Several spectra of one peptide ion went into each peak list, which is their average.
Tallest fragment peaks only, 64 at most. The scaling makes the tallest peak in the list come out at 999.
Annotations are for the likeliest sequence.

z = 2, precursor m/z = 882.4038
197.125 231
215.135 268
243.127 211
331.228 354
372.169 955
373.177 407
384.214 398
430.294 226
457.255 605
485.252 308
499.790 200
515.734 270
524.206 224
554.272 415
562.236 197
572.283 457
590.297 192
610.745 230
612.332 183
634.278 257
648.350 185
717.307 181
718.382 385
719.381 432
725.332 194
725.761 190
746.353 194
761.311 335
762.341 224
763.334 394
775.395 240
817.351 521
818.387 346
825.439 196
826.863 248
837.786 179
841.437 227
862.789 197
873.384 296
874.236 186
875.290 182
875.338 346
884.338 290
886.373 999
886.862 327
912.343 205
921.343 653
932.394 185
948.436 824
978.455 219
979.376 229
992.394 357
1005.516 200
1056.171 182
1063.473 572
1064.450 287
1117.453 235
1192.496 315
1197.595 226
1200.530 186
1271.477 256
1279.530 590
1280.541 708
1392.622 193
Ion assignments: 331.23 is y3 +AIK, 430.29 is y4 +V, 718.38 is y7 +AGC[Carbamidomethyl], 948.44 is y9 +N[Deamidated]D, 1063.47 is y10 +D, 1192.50 is y11 +E, 1279.53 is y12 +S, 1392.62 is y13 +I, 761.31 is y14++ +E, 243.13 is b2 +IE, 372.17 is b3 +E, 485.25 is b4 +I, 572.28 is b5 +S, 1117.45 is b10, 817.35 is y15-NH3++, 554.27 is b5-H2O, 215.14 is a2, 457.26 is a4, 873.38 is precursor-H2O++, 373.18 is b3 iso1, 1280.54 is y12 iso1
Proposed sequence: IEEISEDN[Deamidated]DAGC[Carbamidomethyl]VAIK, probability 0.99
Explained intensity: 44%
Bond coverage: 10 of 15
Order not fixed by the main ion series: I1-E2, N8-D9, G11-C12, A14-K16

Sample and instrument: Taxonomy: Zea mays. The spectra were recorded with CID fragmentation.